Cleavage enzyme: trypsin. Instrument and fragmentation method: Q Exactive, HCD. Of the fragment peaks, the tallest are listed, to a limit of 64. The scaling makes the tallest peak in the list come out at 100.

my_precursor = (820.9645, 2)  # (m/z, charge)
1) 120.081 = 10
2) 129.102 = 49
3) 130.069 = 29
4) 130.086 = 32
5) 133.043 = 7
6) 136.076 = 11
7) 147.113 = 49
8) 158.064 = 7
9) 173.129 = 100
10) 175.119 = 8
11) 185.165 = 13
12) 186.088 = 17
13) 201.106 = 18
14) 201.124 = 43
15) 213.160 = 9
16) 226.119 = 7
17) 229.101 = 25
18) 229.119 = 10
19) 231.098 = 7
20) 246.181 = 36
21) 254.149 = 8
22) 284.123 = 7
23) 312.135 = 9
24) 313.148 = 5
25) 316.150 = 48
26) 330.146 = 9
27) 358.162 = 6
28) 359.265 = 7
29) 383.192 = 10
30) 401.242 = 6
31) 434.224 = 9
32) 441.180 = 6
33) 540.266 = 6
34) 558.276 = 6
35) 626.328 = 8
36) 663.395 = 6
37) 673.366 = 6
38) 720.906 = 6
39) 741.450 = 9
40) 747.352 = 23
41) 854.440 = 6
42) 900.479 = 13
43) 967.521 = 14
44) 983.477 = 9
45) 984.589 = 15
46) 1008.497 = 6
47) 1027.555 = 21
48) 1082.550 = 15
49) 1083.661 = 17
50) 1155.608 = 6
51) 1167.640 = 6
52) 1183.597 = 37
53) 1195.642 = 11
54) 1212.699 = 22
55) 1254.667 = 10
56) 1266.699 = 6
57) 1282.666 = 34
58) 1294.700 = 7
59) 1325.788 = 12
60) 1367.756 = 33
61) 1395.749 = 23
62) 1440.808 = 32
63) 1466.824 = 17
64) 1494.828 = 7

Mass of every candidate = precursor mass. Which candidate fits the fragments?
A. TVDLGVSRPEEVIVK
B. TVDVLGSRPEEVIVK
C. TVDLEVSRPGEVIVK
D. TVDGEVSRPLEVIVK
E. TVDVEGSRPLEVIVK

Choice C (TVDLEVSRPGEVIVK).

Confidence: almost certain
What each peak is: 147.11 [y1], 246.18 [y2], 359.27 [y3], 741.45 [y7], 984.59 [y9], 1083.66 [y10], 1212.70 [y11], 1325.79 [y12], 663.40 [y12(2+)], 1440.81 [y13], 720.91 [y13(2+)], 201.12 [b2], 316.15 [b3], 558.28 [b5], 900.48 [b8], 1183.60 [b11], 1282.67 [b12], 1395.75 [b13], 1494.83 [b14], 129.10 [y1-18], 130.09 [y1-17], 540.27 [b5-18], 173.13 [a2], 1155.61 [a11], 1254.67 [a12], 1367.76 [a13], 1466.82 [a14], 185.17 [internal VI-28], 213.16 [internal VI], 229.12 [internal DL], 284.12 [internal PGE], 358.16 [internal DLE], 383.19 [internal PGEV]